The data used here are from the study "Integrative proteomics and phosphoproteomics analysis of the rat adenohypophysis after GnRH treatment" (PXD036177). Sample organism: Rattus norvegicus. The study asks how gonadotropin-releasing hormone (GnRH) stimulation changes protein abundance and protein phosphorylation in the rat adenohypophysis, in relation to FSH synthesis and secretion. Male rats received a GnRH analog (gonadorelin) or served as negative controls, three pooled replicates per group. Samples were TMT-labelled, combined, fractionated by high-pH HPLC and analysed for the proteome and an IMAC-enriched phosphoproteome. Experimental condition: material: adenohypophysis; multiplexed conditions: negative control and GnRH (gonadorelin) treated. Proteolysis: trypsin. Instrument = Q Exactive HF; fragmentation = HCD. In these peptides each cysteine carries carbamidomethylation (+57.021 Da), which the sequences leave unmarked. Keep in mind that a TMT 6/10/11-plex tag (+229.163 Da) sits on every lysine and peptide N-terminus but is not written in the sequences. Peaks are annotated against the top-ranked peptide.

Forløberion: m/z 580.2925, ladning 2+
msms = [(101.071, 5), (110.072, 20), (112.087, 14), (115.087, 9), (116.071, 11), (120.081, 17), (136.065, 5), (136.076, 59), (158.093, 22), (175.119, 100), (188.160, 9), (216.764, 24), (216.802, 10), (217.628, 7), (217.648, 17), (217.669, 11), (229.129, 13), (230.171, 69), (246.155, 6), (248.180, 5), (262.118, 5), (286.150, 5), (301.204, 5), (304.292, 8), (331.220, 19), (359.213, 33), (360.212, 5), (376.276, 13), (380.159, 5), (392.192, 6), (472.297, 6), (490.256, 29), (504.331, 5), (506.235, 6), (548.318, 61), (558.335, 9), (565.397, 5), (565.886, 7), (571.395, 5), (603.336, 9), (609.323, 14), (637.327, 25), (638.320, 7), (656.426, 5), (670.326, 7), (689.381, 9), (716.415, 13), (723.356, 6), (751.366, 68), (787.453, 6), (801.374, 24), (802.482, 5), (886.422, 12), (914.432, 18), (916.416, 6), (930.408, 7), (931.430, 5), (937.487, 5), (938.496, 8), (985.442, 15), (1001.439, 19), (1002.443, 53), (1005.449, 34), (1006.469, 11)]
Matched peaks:
* 112.09 = immonium R-NH3
* 120.08 = immonium F
* 136.08 = immonium Y
* 158.09 = y1-NH3
* 175.12 = y1
* 229.13 = y2-NH3
* 230.17 = intact tag
* 246.16 = y2
* 262.12 = FN internal
* 331.22 = a1
* 359.21 = b1
* 392.19 = y3-NH3
* 490.26 = b2
* 506.24 = y4-NH3
* 609.32 = a3
* 637.33 = b3
* 670.33 = y5
* 751.37 = b4
* 801.37 = y6
* 914.43 = b5
Candidate peptides:
#1 EMFNYAR: very high, 99%
Mods: only the fixed ones; Elemental formula: C49[13C]4H79N12[15N]O14S; Backbone bonds with an ion: 6 of 6; Taxon: Rattus norvegicus; Residues the ladder does not order: none